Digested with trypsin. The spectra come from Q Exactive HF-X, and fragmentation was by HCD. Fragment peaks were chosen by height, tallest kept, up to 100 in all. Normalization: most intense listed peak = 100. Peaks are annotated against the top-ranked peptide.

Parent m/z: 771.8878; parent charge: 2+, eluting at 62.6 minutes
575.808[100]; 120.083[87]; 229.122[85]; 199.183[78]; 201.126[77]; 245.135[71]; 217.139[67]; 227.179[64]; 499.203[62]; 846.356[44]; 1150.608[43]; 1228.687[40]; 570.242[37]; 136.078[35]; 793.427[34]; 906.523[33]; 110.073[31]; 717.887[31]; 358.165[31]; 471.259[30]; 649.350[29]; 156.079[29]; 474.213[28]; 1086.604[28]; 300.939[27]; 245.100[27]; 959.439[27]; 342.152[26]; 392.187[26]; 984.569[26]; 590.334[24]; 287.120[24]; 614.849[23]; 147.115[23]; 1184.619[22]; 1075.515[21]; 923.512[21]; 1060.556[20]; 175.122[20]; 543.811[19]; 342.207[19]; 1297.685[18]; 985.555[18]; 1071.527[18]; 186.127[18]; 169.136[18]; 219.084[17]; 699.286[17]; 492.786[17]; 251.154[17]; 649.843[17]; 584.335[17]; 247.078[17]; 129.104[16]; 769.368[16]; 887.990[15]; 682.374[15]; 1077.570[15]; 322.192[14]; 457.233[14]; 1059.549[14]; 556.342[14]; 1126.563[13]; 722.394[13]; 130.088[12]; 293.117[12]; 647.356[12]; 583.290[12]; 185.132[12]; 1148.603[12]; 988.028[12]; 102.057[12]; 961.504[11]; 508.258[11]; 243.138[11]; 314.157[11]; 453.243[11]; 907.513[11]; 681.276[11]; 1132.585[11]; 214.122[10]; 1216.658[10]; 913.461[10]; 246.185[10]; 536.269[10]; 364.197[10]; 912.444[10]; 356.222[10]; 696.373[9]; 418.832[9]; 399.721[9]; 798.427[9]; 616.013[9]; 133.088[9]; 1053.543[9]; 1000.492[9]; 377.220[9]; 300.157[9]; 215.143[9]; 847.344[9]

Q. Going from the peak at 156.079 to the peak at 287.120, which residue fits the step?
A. A difference of 131.041 is observed; it matches methionine (M), residue mass 131.040.

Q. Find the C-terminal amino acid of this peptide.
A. H (histidine).

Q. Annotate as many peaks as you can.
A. {"imm(E)": 102.057, "imm(H)": 110.073, "imm(F)": 120.083, "y1": 156.079, "a2": 199.183, "b2": 227.179, "y2": 287.120, "int DLL": 342.207, "b3": 356.222, "int LED": 358.165, "b4-H2O": 453.243, "y4": 499.203, "a5": 556.342, "y5": 570.242, "b5": 584.335, "y6-H2O": 681.276, "y6": 699.286, "y7": 846.356, "y8": 959.439}

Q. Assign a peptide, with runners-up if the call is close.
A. LLEDLLFEAPDMH
Confidence: 0.99

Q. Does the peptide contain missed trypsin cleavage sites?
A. It has none.

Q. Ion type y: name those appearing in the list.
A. y1, y2, y4, y5, y6, y7 and y8.

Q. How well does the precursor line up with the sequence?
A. The deviation from the calculated m/z of 771.8791 is +11.3 ppm.